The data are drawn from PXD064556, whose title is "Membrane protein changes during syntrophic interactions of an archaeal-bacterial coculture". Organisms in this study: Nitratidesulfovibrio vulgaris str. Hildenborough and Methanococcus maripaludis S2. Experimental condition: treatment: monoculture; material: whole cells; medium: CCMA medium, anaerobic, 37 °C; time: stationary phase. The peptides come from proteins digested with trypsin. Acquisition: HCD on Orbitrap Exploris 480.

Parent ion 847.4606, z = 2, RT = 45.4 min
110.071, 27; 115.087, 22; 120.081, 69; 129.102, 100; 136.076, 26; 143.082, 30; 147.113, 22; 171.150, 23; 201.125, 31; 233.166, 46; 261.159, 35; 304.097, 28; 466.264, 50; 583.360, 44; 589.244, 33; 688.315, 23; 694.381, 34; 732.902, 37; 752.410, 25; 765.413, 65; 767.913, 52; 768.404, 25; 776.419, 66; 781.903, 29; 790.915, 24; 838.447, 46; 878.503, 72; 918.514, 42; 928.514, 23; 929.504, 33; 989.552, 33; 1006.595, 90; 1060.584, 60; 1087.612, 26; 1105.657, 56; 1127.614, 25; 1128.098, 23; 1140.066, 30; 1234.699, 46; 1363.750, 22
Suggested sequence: AASTEEVKLALDAAGLL with a sodium ion in place of a proton (+21.982 Da) (unlocalised)
Est. probability: 90%
Lower-ranked matches: none close
Measured neutral mass: 1692.907 Da
Identified fragments:
- y7, 694.38
- y8, 765.41
- y9, 878.50
- y10, 1006.60
- y11, 1105.66
- y12, 1234.70
- y13, 1363.75
- y14++, 732.90
- y15++, 776.42
- b2, 143.08
- b6, 589.24
- b7, 688.32
- b9, 929.50
- b16++, 781.90
- y10-NH3, 989.55
- y15-NH3++, 767.91
- a2, 115.09
- precursor-H2O++, 838.45